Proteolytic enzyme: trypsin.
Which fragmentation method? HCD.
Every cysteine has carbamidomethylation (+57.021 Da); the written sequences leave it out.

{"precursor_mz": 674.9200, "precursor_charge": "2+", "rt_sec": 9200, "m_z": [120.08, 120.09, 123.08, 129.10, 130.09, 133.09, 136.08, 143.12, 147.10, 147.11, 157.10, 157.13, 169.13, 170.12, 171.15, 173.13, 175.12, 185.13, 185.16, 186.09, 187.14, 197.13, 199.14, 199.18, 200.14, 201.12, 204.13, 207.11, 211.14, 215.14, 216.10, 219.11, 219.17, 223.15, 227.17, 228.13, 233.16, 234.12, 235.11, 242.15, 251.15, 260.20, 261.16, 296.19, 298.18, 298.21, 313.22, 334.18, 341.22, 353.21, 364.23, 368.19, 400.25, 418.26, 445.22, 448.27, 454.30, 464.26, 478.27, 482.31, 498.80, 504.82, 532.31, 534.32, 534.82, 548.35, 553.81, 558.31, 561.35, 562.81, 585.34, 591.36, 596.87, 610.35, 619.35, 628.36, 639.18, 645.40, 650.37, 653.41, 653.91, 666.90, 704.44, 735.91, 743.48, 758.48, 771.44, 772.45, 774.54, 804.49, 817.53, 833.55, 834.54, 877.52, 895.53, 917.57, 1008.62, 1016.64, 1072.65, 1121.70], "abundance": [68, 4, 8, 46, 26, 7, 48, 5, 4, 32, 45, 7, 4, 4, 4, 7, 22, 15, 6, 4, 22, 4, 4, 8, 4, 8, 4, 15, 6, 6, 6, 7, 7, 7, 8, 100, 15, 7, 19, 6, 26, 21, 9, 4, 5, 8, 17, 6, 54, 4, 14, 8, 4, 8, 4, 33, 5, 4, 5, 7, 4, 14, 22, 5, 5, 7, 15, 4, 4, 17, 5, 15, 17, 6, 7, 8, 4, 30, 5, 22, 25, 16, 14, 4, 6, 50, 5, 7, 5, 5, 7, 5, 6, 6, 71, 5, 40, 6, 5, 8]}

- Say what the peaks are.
  147.11 = y1 +K; 260.20 = y2 +I; 418.26 = y4 +GT; 532.31 = y5 +N; 645.40 = y6 +I; 758.48 = y7 +L; 895.53 = y8 +H; 448.27 = y8^2; 1008.62 = y9 +L; 504.82 = y9^2; 1121.70 = y10 +I; 561.35 = y10^2; 596.87 = y11^2 +A; 157.10 = b1 +(+43.01)-L; 228.13 = b2 +A; 341.22 = b3 +I; 454.30 = b4 +L; 591.36 = b5 +H; 704.44 = b6 +L; 817.53 = b7 +I; 130.09 = y1-17; 400.25 = y4-18; 877.52 = y8-18; 129.10 = a1; 200.14 = a2; 313.22 = a3; 157.13 = internal AI-28; 185.13 = internal AI; 187.14 = internal TI-28; 197.13 = internal TI-18; 199.18 = internal IL-28; 215.14 = internal TI; 223.15 = internal LH-28; 227.17 = internal IL; 251.15 = internal LH; 298.21 = internal AIL; 364.23 = internal ILH

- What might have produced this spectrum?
  (+43.01)-LAILHLINGTIK (confidence 0.99)

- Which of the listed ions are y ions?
  y1, y2, y4, y5, y6, y7, y8, y9, y10 and y11.

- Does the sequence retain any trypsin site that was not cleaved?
  There are none.